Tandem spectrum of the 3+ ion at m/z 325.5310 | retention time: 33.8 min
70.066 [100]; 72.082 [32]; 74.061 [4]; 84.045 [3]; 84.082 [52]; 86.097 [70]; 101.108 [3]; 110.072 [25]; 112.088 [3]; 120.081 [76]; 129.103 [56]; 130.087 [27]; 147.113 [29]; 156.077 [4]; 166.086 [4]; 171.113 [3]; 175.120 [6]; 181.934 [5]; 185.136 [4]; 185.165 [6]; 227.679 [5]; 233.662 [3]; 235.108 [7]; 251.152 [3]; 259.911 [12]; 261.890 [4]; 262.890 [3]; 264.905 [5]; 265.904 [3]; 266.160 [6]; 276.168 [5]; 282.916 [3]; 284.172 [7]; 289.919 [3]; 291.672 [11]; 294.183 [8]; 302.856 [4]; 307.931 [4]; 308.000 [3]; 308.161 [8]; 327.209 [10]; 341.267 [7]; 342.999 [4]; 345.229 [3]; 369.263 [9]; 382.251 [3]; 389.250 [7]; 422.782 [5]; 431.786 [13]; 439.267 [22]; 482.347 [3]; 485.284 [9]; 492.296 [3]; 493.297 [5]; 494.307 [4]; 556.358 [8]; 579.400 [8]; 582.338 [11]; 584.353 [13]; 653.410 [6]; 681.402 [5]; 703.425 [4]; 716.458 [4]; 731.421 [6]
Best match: PTRLNVFK, probability 90%
Mods: none | Calculated mass: 973.5709 Da | Intensity explained: 67% | Source protein: Heterogeneous nuclear ribonucleoprotein L (HNRNPL, P14866) | Position in protein: 270-277 | Taxon: Homo sapiens
Assigned peaks: 147.11 y1, 74.06 y1(2+), 294.18 y2, 439.27 y7(2+), 582.34 b5, 291.67 b5(2+), 681.40 b6, 129.10 y1-H2O, 130.09 y1-NH3, 171.11 a2, 653.41 a6, 485.28 internal-TRLN, 70.07 Imm-P, 72.08 Imm-V, 84.08 Imm-K-NH3, 86.10 Imm-L/I, 101.11 Imm-K, 112.09 Imm-R-NH3, 120.08 Imm-F

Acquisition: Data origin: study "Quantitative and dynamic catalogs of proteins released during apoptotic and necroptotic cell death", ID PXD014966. Sample organism: Homo sapiens. The study maps proteins released by human myeloid cells undergoing TNF-induced apoptosis or necroptosis using label-free proteomics in time-course experiments. These runs are total proteomes of cells treated with vehicle, a caspase inhibitor, or TNF plus a SMAC mimetic for 1 to 7 hours. Cleaved with trypsin. The experiment used HCD for fragmentation.